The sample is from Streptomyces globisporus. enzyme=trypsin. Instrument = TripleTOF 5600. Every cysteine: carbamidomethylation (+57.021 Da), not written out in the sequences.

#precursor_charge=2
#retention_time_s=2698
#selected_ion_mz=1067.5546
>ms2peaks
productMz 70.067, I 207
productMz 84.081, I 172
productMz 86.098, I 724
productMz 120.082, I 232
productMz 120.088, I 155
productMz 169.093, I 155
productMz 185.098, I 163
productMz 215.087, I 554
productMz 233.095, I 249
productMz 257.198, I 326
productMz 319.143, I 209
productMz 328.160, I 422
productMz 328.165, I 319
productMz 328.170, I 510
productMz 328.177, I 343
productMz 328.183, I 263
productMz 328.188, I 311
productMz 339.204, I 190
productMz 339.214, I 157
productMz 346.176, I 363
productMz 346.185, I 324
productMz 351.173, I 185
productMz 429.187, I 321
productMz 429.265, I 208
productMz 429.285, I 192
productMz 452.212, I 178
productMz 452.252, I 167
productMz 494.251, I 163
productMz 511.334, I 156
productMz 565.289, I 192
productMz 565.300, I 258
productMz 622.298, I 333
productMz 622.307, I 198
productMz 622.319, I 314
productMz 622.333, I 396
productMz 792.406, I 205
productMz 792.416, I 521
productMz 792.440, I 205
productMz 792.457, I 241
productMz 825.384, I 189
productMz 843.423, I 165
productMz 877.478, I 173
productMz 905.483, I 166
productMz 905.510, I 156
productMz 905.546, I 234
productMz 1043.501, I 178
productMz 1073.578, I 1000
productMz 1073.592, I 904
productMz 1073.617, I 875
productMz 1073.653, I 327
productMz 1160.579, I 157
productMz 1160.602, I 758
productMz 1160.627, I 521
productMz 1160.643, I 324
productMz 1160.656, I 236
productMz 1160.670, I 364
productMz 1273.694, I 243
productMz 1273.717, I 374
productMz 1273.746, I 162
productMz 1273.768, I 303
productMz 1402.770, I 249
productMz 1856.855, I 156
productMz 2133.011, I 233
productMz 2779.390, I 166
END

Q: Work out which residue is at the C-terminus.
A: The residue is lysine (K).

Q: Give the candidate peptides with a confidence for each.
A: MTLLDGTELSPALGIGAFAEK
Match probability: 99%

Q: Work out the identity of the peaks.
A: imm. P = 70.067, imm. K-NH3 = 84.081, imm. L/I = 86.098, imm. F = 120.082, b2-H2O = 215.087, b2 = 233.095, b3-H2O = 328.170, internal PALG = 339.204, b3 = 346.176, y5 = 565.300, y6 = 622.319, y8 = 792.416, y9 = 905.510, b10-H2O = 1043.501, y11 = 1073.592, y12 = 1160.627, y13 = 1273.717, y14 = 1402.770

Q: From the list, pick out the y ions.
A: y5, y6, y8, y9, y11, y12, y13 and y14.

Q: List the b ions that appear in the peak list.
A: b2 and b3.

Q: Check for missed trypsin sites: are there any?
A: None present.

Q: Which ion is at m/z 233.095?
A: The peak at m/z 233.095 comes from b2, that is, the first 2 residues (MT), charge 1+.